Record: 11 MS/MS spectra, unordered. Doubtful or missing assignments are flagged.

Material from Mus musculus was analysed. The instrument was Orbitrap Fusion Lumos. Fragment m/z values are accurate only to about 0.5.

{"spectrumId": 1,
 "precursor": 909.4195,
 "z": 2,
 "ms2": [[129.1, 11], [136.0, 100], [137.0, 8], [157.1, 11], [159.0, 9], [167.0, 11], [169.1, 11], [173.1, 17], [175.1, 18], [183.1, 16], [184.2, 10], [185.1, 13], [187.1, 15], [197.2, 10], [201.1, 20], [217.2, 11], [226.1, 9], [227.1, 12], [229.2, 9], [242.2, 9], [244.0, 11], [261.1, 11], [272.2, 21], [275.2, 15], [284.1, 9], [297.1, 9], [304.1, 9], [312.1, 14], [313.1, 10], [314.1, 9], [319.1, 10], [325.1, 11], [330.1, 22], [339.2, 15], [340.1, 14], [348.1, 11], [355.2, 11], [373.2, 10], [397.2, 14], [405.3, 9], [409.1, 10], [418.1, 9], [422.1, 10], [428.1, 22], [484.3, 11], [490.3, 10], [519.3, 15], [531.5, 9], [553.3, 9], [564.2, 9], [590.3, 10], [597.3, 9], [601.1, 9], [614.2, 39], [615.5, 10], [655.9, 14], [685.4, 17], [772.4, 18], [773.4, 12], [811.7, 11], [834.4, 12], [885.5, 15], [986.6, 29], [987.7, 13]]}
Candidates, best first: none found
Measured neutral mass: 1816.824 Da

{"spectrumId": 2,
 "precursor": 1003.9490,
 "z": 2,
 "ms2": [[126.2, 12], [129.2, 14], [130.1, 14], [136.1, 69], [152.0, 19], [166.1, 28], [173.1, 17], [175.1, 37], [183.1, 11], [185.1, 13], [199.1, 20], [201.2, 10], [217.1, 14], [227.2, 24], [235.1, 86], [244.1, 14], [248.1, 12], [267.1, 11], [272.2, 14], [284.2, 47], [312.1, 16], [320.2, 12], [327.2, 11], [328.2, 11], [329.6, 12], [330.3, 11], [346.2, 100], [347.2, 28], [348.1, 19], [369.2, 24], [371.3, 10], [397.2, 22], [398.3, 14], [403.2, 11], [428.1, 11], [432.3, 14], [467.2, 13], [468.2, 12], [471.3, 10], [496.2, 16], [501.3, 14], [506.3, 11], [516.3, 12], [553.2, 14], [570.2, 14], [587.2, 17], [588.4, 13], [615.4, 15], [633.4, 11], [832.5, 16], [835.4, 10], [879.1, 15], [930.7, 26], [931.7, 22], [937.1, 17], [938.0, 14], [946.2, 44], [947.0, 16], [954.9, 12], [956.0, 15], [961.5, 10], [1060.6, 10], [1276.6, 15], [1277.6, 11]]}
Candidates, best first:
#1 HPEGIVSEVEMLSS(ph)QER, 0.85
#2 HPEGIVSEVEMLS(ph)SQER, 0.15
Mods: phosphorylation on S14
Mass error: +0.9 ppm
Bonds covered: 4 of 16
Protein: A-kinase anchor protein 12 (Akap12, Q9WTQ5)
Measured neutral mass: 2005.883 Da
Stretches of unproven order: H1-P2, E3-V6, S7-S14, Q15-E16
Peak labels (first sequence): y1+ 175.1; y3+ 432.3; b2+ 235.1; b6+ 633.4; y4-H3PO4+ 501.3; y7-H3PO4+ 832.5; y8-H3PO4+ 961.5; y9-H3PO4+ 1060.6; y11-H3PO4+ 1276.6; b2-H2O+ 217.1; b3-H2O+ 346.2; b4-H2O+ 403.2; b5-H2O+ 516.3; b6-H2O+ 615.4; a5+ 506.3; prec-H3PO4++ 954.9; y11-H3PO4+ M+1 1277.6

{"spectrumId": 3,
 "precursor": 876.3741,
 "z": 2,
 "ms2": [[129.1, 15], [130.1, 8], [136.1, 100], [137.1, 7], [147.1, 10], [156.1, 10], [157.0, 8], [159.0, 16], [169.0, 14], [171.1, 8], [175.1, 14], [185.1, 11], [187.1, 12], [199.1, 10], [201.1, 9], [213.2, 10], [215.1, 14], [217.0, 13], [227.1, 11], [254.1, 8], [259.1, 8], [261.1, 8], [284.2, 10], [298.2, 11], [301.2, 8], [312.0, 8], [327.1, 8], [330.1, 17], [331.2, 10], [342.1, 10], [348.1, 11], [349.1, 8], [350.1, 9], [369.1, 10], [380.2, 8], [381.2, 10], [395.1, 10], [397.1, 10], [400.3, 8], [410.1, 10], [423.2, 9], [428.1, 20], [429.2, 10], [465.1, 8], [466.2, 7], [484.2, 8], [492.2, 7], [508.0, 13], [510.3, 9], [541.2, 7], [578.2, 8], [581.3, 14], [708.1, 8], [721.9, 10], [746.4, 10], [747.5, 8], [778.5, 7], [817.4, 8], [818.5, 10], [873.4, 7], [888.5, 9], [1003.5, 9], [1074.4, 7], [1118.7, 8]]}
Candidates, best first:
#1 TLTS(ph)PADAAGFLQGS(ph)R, 0.70
#2 TLT(ph)SPADAAGFLQGS(ph)R, 0.30
Protein: Serine/threonine-protein kinase ULK1 (Ulk1, O70405)
Measured neutral mass: 1750.734 Da
Peak labels (first sequence): y1+ 175.1; y2+ 342.1; b2+ 215.1; y3-H3PO4+ 301.2; y3-H2O+ 381.2; y7-H3PO4+ 746.4; y8-H3PO4+ 817.4; y9-H3PO4+ 888.5; y10-H3PO4+ 1003.5; y11-H3PO4+ 1074.4; b3-H2O+ 298.2; b4-H2O+ 465.1; a2+ 187.1

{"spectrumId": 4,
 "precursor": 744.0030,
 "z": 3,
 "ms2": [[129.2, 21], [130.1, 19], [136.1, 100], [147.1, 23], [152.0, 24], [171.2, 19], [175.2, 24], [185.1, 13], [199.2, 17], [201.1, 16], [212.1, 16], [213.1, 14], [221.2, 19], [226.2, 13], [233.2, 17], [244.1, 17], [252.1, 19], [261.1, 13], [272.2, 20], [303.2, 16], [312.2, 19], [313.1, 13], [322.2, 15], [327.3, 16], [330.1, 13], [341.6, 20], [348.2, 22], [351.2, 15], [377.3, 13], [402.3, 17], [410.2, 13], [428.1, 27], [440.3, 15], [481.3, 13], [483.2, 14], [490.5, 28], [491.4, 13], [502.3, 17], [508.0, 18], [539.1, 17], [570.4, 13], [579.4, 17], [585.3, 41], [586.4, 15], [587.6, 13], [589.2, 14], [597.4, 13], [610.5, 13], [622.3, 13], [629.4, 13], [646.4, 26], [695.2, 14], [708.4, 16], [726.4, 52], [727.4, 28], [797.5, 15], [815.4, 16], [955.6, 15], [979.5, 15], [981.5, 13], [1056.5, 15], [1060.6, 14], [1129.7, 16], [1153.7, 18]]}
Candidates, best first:
#1 NHS(ph)PS(ph)PPVTPTSAAPNLASPK, 0.70
#2 NHSPS(ph)PPVT(ph)PTSAAPNLASPK, 0.20
#3 NHS(ph)PSPPVT(ph)PTSAAPNLASPK, 0.10
Protein: NHS-like protein 1 (Nhsl1, Q8CAF4)
Measured neutral mass: 2228.987 Da
Peak labels (first sequence): y1+ 147.1; y2+ 244.1; y4+ 402.3; y6+ 629.4; y7+ 726.4; y8+ 797.5; y10+ 955.6; y11+ 1056.5; y12+ 1153.7; b2+ 252.1; y2-H2O+ 226.2; b5-H3PO4+ 585.3; b6-H3PO4++ 341.6; b9-H3PO4+ 979.5; y7-H2O+ or b13-H2O++ 708.4; b5-H3PO4+ M+1 586.4; y7+ M+1 727.4

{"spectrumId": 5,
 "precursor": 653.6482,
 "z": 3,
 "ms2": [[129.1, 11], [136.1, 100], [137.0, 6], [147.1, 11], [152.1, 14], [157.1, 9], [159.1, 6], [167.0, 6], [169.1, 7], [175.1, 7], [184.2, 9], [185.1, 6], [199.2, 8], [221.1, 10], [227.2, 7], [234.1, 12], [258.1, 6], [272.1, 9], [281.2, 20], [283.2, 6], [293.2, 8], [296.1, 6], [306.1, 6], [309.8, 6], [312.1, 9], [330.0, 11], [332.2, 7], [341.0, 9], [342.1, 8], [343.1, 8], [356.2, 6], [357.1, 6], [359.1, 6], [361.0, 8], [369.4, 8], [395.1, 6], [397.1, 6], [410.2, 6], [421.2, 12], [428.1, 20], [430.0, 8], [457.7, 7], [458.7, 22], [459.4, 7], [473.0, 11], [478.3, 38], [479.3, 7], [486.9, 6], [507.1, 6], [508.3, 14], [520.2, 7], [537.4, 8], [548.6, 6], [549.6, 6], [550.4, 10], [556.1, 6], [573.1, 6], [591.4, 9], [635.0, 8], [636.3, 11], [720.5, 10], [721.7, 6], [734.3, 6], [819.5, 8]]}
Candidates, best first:
#1 S(ph)PNSAILLS(ph)PVEIPFSK, 0.75
#2 SPNS(ph)AILLS(ph)PVEIPFSK, 0.20
Protein: Syntabulin (Sybu, Q8BHS8)
Measured neutral mass: 1957.923 Da
Peak labels (first sequence): y1+ 147.1; y2+ 234.1; y4+ 478.3; y5+ 591.4; y6+ 720.5; y7+ 819.5; y8++ 458.7; y1-H2O+ 129.1; b2-H3PO4+ 167.0; b3-H3PO4+ 281.2; b3-H2O+ or y6++ 361.0; y4+ M+1 479.3

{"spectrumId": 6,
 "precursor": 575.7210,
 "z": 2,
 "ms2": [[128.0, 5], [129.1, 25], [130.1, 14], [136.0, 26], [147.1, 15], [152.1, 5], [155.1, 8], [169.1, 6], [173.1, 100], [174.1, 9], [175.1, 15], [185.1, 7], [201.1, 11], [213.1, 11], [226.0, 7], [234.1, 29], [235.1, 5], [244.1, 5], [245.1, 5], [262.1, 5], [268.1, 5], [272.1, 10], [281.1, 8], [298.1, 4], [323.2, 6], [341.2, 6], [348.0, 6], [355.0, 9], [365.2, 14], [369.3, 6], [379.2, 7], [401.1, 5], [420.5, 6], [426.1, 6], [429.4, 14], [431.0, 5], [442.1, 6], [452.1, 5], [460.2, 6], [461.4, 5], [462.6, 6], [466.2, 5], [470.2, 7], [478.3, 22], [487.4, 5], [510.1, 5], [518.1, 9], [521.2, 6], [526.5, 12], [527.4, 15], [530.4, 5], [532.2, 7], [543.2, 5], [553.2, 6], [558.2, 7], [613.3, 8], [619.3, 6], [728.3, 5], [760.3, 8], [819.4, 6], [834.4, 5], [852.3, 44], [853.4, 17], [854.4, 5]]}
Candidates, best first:
#1 TVDS(ph)DSTMSK, 0.70
#2 T(ph)VDSDSTMSK, 0.15
#3 TVDSDS(ph)TMSK, 0.10
Protein: Amyloid beta precursor like protein 2 (Aplp2, Q06335)
Measured neutral mass: 1149.427 Da
Peak labels (first sequence): y1+ 147.1; y2+ 234.1; y3+ 365.2; y4+ 466.2; y5+ 553.2; b2+ 201.1; y1-H2O+ 129.1; y8-H3PO4+ 852.3; b3-H2O+ 298.1; b8-H3PO4+ 819.4; a2+ 173.1; y8-H3PO4+ M+1 853.4

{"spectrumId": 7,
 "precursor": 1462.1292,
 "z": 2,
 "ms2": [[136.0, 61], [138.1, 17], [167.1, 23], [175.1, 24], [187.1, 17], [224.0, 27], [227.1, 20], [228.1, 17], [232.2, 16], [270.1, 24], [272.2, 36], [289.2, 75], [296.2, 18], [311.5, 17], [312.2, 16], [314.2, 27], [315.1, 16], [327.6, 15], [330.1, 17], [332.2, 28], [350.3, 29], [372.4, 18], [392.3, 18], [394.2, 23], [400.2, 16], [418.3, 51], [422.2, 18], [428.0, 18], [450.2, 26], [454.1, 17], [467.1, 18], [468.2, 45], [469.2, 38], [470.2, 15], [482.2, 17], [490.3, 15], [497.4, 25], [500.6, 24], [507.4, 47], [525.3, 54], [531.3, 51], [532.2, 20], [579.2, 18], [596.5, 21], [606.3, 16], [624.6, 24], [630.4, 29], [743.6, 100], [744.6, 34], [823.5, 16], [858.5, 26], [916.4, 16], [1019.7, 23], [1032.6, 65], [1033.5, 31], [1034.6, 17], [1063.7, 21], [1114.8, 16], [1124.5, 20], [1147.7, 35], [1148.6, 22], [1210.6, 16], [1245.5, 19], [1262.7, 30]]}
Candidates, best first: no reliable match
Measured neutral mass: 2922.244 Da

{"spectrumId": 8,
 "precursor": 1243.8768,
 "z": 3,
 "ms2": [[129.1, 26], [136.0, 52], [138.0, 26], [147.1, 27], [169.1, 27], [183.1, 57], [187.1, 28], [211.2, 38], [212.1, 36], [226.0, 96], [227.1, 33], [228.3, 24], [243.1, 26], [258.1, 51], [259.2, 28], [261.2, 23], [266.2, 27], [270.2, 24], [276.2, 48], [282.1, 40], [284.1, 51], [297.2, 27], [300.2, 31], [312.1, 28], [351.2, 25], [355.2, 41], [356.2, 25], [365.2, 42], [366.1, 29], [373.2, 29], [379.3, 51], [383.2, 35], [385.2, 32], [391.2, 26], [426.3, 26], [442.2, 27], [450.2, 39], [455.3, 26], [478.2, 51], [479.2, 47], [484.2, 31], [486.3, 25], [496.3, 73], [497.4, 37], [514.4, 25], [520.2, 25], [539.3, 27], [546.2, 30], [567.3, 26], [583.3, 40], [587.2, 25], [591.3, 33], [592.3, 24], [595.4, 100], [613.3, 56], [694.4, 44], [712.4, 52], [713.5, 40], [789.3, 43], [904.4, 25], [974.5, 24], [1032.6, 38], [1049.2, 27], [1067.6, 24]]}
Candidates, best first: no peptide assigned
Measured neutral mass: 3728.609 Da

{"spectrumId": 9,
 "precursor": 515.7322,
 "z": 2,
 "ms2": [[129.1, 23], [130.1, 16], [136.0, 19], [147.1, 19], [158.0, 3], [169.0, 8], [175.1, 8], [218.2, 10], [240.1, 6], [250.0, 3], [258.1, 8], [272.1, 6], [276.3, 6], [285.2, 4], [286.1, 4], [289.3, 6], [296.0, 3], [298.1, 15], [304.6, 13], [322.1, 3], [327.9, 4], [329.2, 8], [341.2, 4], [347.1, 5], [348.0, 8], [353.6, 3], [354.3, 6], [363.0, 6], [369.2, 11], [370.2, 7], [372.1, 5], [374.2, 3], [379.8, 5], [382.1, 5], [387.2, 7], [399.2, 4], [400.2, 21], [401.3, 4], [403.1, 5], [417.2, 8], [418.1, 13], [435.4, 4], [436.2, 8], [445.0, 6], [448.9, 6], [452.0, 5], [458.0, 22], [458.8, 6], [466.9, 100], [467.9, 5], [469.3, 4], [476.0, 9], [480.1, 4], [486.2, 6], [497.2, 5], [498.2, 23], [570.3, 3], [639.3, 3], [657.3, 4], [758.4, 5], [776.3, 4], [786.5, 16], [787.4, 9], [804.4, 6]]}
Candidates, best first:
#1 RKDS(ph)TSEK, 0.55
#2 RKDST(ph)SEK, 0.30
#3 RKDSTS(ph)EK, 0.10
Protein: Syntaxin-18 (Stx18, Q8VDS8)
Measured neutral mass: 1029.450 Da
Peak labels (first sequence): y1+ 147.1; y2+ 276.3; b2+ 285.2; b3+ 400.2; y2-H2O+ 258.1; y7-H3PO4+ 776.3; b3-H2O+ 382.1; b4-H3PO4+ 469.3; b5-H3PO4+ 570.3; b6-H3PO4+ 657.3; b7-H3PO4+ 786.5; a1+ or y1-H2O+ 129.1; prec-H3PO4++ 466.9; b3+ M+1 401.3; b7-H3PO4+ M+1 787.4

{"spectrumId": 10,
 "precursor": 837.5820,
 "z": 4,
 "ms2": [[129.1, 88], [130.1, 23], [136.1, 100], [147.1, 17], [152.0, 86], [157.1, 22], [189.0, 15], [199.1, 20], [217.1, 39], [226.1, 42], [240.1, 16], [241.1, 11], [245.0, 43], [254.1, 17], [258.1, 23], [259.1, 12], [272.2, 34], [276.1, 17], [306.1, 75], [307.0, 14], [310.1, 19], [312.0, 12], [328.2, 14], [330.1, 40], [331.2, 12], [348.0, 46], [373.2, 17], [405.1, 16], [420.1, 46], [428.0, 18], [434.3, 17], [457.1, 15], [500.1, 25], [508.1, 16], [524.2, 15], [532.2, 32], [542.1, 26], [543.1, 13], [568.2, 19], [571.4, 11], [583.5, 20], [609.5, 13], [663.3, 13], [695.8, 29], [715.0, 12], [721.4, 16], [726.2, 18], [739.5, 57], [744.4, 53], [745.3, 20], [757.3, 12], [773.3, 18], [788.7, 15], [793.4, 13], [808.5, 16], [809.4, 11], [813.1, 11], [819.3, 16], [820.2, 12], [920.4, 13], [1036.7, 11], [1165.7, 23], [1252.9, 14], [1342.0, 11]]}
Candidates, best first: unassigned
Measured neutral mass: 3346.299 Da

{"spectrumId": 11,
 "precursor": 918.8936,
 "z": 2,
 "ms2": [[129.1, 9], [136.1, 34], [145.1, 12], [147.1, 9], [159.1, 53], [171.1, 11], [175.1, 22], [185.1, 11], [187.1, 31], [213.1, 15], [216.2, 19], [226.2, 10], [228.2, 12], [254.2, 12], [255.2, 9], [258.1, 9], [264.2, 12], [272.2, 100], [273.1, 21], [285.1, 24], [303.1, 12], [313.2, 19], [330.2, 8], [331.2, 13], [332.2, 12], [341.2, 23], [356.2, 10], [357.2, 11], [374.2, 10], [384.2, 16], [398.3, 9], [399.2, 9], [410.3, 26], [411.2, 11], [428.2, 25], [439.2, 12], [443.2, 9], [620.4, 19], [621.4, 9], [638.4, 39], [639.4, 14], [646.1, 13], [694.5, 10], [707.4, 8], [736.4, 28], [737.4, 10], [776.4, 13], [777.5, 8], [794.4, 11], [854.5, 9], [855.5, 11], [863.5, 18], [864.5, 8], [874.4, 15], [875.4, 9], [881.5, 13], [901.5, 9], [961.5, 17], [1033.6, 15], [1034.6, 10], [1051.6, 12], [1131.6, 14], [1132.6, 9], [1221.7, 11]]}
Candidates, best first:
#1 SVSGASTGLSSS(ph)PLSS(ph)PR, 0.40
#2 SVSGASTGLS(ph)SSPLSS(ph)PR, 0.25
#3 SVSGAS(ph)TGLSSSPLSS(ph)PR, 0.10
#4 SVSGAST(ph)GLSSSPLSS(ph)PR, 0.10
Protein: Serine/threonine-protein kinase BRSK1 (Brsk1, Q5RJI5)
Measured neutral mass: 1835.773 Da
Peak labels (first sequence): y1+ 175.1; y2+ 272.2; y3+ 439.2; y6+ 736.4; b2+ 187.1; b4+ 331.2; y2-H2O+ 254.2; y3-H3PO4+ 341.2; y4-H3PO4+ 428.2; y6-H3PO4+ 638.4; b4-H2O+ 313.2; b5-H2O+ 384.2; a2+ 159.1; a4+ 303.1; a5+ 374.2; y6+ M+1 737.4